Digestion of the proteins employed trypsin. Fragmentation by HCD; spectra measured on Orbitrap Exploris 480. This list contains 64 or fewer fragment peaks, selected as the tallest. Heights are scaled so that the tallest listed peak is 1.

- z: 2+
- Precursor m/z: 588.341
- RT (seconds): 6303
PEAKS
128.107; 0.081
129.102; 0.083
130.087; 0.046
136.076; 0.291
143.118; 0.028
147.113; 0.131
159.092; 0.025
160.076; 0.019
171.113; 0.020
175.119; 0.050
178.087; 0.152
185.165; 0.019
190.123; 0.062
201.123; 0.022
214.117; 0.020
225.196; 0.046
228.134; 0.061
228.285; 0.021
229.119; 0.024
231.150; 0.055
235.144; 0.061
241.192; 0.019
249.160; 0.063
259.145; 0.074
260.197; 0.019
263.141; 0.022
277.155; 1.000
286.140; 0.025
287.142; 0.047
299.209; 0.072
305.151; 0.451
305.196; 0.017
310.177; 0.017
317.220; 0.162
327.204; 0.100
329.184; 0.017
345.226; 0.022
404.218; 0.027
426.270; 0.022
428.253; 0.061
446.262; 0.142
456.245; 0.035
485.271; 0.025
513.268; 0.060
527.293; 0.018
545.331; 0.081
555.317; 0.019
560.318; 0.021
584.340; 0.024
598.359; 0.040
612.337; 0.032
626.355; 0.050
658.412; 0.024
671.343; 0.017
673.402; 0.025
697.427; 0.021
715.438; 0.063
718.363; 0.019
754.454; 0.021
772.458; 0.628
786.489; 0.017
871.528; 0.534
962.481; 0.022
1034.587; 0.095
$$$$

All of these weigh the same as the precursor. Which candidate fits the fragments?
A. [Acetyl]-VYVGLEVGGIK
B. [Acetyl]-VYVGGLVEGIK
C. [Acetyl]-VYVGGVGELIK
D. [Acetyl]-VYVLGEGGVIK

B fits best. Matches among the b and y ions: 9 for A, 12 for B, 9 for C and 7 for D.

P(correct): 0.85
Explained peaks: [(277.155, "a2"), (772.458, "y8"), (871.528, "y9"), (305.151, "b2"), (136.076, "imm Y"), (317.220, "y3"), (446.262, "y4"), (147.113, "y1"), (327.204, "int VGGL"), (1034.587, "y10"), (129.102, "y1-H2O"), (545.331, "y5"), (299.209, "y3-H2O"), (715.438, "y7"), (428.253, "y4-H2O"), (235.144, "int YV-CO"), (228.134, "int GGL"), (287.142, "b2-H2O"), (130.087, "y1-NH3"), (143.118, "int GL-CO"), (404.218, "b3"), (286.140, "int VEG"), (658.412, "y6"), (229.119, "int VE"), (263.141, "int YV"), (201.123, "int VE-CO"), (697.427, "y7-H2O"), (754.454, "y8-H2O"), (171.113, "int GL"), (214.117, "int VGG"), (260.197, "y2")]